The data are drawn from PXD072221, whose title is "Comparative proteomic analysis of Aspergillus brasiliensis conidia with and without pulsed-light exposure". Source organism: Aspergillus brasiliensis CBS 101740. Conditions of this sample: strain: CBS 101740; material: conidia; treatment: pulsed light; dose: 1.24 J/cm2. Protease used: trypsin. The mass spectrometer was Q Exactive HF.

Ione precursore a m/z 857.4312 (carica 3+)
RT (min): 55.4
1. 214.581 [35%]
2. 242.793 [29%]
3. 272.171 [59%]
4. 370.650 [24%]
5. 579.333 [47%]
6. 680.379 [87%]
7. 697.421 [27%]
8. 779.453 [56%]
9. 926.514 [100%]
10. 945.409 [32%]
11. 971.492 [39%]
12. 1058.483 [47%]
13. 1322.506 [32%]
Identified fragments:
  272.171 y2 +PR
  579.333 y5 +GIH
  680.379 y6 +T
  779.453 y7 +V
  926.514 y8 +F
  945.409 b9
  1058.483 b10 +L
Peptide call: KSIDDEEGALNTGSNLFVTGIHPR
Match confidence: probable
Also possible: none found
PTMs: none | Chemical formula: C110H176N32O39 | Error: -2.1 ppm | Intensity explained: 70% | Organism: Aspergillus brasiliensis | Residues whose order the peaks leave open: K1-A9, N11-L16, G20-H22, P23-R24